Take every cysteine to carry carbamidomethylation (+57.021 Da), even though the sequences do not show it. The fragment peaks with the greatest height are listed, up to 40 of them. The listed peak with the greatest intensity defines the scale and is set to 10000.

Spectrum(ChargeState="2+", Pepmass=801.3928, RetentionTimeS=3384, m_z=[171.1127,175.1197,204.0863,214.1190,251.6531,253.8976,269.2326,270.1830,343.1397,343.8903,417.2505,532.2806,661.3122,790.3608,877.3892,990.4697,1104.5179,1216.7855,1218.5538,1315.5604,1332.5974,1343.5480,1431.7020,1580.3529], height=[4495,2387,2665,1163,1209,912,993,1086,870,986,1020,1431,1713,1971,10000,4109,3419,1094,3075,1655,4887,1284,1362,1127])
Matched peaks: b2 = 171.11 | y1 = 175.12 | internal VN = 214.12 | b3 = 270.18 | y3 = 417.25 | y4 = 532.28 | y5 = 661.31 | y6 = 790.36 | y7 = 877.39 | y8 = 990.47 | y9 = 1104.52 | y10 = 1218.55 | y11-17 = 1315.56 | y11 = 1332.60
Candidate peptides:
1) AVVNNNLSEEDIER [99%]
Modified residues: none
Chemical formula: C65H108N20O27
Cleavages seen: 11 of 13
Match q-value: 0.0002
Source protein: Aromatic amino acid beta-eliminating lyase/threonine aldolase domain-containing protein (RvY_04866-1, A0A1D1UT23)
Residues: 395-408
Species: Ramazzottius varieornatus
Residues whose order the peaks leave open: A1-V2, I12-E13

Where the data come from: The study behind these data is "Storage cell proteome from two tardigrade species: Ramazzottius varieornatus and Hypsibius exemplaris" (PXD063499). The study's record names Ramazzottius varieornatus and Hypsibius exemplaris. The sample: material: storage cells; treatment: starved 48 h. The digesting enzyme was trypsin. The fragmentation method was HCD, and the measurements were made on Orbitrap Exploris 480.